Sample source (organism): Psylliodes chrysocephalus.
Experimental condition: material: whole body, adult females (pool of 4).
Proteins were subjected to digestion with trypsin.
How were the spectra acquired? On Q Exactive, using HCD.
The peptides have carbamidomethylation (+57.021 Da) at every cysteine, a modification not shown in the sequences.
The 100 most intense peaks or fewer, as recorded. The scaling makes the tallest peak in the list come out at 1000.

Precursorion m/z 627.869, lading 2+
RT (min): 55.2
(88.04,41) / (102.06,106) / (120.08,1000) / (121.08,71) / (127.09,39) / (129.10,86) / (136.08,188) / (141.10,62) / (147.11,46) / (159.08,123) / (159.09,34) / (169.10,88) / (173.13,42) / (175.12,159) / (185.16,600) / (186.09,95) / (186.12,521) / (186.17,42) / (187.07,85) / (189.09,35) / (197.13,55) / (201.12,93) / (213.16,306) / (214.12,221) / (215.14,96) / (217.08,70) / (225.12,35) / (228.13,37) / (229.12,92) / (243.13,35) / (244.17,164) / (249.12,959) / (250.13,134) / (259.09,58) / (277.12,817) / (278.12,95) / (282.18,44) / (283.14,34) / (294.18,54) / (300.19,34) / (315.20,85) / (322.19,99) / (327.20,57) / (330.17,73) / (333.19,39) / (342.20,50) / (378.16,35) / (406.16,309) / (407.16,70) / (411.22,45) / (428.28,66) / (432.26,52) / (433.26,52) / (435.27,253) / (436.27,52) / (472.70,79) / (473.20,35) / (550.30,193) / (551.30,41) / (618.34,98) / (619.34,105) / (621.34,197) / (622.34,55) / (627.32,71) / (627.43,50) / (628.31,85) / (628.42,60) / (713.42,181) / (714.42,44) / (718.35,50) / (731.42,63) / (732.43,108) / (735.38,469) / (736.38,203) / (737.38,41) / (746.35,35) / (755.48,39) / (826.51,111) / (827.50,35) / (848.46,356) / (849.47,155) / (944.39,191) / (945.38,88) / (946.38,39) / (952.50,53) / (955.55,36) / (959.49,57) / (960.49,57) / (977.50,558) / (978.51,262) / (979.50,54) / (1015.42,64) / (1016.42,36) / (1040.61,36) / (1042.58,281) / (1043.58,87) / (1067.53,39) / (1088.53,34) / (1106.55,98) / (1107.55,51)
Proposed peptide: VLSELGLDIAPK
Estimated confidence: very strong, 99%
Modifications: none
Elemental formula: C57H99N13O18
Bond coverage: 8 of 11
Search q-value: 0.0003
From protein: DRBM domain-containing protein (PSYICH_LOCUS4179, A0A9P0CGT5)
Residues: 698-709
Species: Psylliodes chrysocephalus
Matched peaks: y1 at 147.11 | y2 at 244.17 | y3 at 315.20 | y4 at 428.28 | y7 at 713.42 | y8 at 826.51 | y9 at 955.55 | y10 at 1042.58 | b2 at 213.16 | b3 at 300.19 | y1-H2O at 129.10 | b3-H2O at 282.18 | b4-H2O at 411.22 | a2 at 185.16 | immonium D at 88.04 | immonium E at 102.06 | a2 iso1 at 186.17 | y7 iso1 at 714.42 | y8 iso1 at 827.50 | y10 iso1 at 1043.58
Probably co-isolated: FEELNADLFR (2+), giving y1 at 175.12 | b2 at 277.12 | y2 at 322.19 | b3 at 406.16 | y3 at 435.27 | y4 at 550.30 | y5 at 621.34 | y6 at 735.38 | y7 at 848.46 | y8 at 977.50 | y9 at 1106.55